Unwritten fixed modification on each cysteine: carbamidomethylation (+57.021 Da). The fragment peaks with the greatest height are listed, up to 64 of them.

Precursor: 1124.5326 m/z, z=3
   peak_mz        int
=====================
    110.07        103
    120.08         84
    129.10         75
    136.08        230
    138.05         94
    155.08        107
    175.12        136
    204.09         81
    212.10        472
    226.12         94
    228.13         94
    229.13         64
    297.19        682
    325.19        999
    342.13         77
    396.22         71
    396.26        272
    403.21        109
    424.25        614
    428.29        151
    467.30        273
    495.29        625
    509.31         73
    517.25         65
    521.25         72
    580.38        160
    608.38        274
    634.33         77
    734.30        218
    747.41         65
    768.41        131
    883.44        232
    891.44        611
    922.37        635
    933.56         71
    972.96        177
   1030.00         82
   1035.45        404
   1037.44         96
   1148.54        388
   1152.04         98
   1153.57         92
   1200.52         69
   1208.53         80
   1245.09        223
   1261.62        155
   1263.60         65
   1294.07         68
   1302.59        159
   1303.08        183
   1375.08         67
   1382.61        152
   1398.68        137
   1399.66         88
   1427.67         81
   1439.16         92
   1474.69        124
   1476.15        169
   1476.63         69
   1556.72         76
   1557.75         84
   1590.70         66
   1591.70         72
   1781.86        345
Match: PGGLVALCDGEGGMLYPQGTHLLLGMGCNPMR
Chance of being right: 0.99
Modifications: only the fixed ones; Molecular formula: C143H231N41O43S5; Theoretical neutral mass: 3370.5753 Da; Mass error: +0.2 ppm; From protein: Fascin-3 (FSCN3, Q9NQT6); Position in protein: 221-252; Residues the ladder does not order: P1-G2, G10-E11, G12-L15, P17-T20, G25-M26, G27-C28, P30-M31
Ion assignments:
Imm-H: 110.07
Imm-Y: 136.08
b2: 155.08
y1: 175.12
b3: 212.10
int. PQ: 226.12
int. GGL: 228.13
a4: 297.19
b4: 325.19
y3: 403.21
b5: 424.25
a6: 467.30
b6: 495.29
y4: 517.25
int. PQGTH: 521.25
a7: 580.38
b7: 608.38
int. PQGTHL: 634.33
y6: 734.30
b8: 768.41
b9: 883.44
y16++: 891.44
y8: 922.37
y17++: 972.96
y9: 1035.45
y10: 1148.54
y21++: 1152.04
y23++: 1245.09
y11: 1261.62
y24-NH3++: 1294.07
y24++: 1302.59
y25++: 1382.61
y12: 1398.68
b15: 1427.67
y26++: 1439.16
y27++: 1474.69
b16: 1590.70
b16 M+1: 1591.70
y16: 1781.86

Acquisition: The specimen is from Homo sapiens. Recorded for this sample: material: ejaculated spermatozoa. Cleavage enzyme: trypsin. Method used for fragmentation: HCD.